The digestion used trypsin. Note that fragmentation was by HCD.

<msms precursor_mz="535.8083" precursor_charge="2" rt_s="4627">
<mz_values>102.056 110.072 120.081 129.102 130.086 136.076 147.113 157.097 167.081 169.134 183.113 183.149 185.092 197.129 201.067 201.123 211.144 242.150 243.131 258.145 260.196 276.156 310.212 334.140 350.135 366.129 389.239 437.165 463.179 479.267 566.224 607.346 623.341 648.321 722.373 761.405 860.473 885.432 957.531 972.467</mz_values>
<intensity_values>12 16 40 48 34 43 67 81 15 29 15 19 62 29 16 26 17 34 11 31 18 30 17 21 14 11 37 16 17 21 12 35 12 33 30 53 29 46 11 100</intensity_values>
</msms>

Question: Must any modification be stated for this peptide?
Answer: No, none to report.

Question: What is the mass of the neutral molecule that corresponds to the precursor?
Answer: Computed: 1069.602 Da. Method: (m/z − 1.00728) × 2.

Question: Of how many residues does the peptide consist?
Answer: The peptide has 10 residues.

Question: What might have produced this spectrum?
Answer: {"LPVIASDDLK": 0.99}

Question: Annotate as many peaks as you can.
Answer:
129.102  y1-18
130.086  y1-17
147.113  y1
183.149  a2
211.144  b2
260.196  y2
310.212  b3
479.267  y9^2
648.321  y6
761.405  y7
860.473  y8
957.531  y9

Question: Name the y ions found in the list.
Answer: y1, y2, y6, y7, y8 and y9.